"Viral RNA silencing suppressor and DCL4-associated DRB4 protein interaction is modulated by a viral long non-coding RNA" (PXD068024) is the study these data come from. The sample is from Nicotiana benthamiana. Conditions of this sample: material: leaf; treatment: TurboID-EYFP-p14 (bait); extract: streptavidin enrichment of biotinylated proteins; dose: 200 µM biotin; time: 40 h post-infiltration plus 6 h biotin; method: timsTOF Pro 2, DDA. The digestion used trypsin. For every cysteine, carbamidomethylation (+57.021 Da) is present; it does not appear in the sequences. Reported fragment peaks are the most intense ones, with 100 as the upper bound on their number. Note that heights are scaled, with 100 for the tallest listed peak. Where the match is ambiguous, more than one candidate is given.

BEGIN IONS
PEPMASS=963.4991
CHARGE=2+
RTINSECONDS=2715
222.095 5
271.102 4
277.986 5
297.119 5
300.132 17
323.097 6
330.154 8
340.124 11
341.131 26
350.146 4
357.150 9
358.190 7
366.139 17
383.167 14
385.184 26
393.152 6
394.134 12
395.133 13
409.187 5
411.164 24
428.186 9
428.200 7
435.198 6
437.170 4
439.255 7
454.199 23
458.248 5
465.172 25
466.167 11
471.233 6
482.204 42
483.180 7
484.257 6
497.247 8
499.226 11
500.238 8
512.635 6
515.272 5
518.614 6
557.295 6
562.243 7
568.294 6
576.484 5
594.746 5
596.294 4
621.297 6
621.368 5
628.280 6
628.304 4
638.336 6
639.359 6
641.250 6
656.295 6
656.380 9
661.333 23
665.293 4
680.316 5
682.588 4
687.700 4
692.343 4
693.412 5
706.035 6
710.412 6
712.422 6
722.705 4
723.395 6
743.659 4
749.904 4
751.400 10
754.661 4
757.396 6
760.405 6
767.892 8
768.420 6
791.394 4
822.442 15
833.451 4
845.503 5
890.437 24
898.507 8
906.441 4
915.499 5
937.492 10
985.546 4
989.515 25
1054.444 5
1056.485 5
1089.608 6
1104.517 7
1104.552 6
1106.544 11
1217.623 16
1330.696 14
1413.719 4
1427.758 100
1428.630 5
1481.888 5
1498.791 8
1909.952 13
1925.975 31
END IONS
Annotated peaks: 661.333 [y_5]; 890.437 [y_7 +TQ]; 989.515 [y_8 +V]; 1104.552 [y_9 +D]; 1217.623 [y_10 +I]; 1330.696 [y_11 +L]; 1427.758 [y_12 +P]; 1498.791 [y_13 +A]; 749.904 [y_13++]; 300.132 [b_3 +ANN]; 357.150 [b_4 +G]; 428.186 [b_5 +A]; 499.226 [b_6 +A]; 822.442 [b_9 +PLI]; 937.492 [b_10 +D]; 497.247 [y_4-NH3]; 340.124 [b_4-NH3]; 411.164 [b_5-NH3]; 482.204 [b_6-NH3]; 692.343 [b_8-NH3]; 471.233 [a_6]; 1925.975 [prec]; 439.255 [PLID internal]
Rank 1: ANNGAAPLIDVTQFGYFK (almost certain)
PTMs: none
Formula: C89H132N22O26
Matched intensity: 43%
Cleavages seen: 10 of 17
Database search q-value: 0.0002
Neutral mass: 1924.984 Da
Order not shown by the fragments: A1-N3, T12-Q13, F14-K18